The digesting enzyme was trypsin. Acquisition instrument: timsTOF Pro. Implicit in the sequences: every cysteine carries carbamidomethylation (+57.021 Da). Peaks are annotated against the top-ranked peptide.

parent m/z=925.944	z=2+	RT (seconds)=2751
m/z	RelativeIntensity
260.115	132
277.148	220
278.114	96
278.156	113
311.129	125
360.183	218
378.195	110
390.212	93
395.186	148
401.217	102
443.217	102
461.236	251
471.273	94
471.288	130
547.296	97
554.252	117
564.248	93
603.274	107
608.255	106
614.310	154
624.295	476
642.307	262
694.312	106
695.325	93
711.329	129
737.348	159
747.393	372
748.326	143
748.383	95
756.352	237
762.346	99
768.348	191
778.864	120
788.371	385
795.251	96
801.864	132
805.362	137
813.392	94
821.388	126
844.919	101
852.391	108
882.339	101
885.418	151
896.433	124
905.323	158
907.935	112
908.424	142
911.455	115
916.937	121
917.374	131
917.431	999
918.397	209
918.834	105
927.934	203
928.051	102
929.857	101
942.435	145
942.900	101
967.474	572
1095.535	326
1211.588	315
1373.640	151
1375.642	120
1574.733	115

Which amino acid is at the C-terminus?
K (lysine).

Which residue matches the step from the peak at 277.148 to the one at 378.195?
Gap: 101.047 | Match: threonine (T) | Residue mass: 101.048

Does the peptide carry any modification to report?
No, nothing to report.

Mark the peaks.
* 471.29 = y4
* 747.39 = y6 +FE
* 967.47 = y8 +GY
* 1095.54 = y9 +Q
* 737.35 = y12^2+ +TYN
* 1574.73 = y13 +T
* 277.15 = b2 +YL
* 378.20 = b3 +T
* 642.31 = b5 +TY
* 756.35 = b6 +N
* 778.86 = y13-H2O^2+
* 360.18 = b3-H2O
* 461.24 = b4-H2O
* 624.30 = b5-H2O
* 614.31 = a5
* 916.94 = p-H2O^2+
* 917.43 = p-NH3^2+

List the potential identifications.
YLTTYNQGYFENIPK
Conf.: 99%

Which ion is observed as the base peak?
The peak at m/z 917.431 is assigned to p-NH3^2+, which represents the whole peptide after loss of ammonia.

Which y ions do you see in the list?
y4, y6, y8, y9, y12 and y13.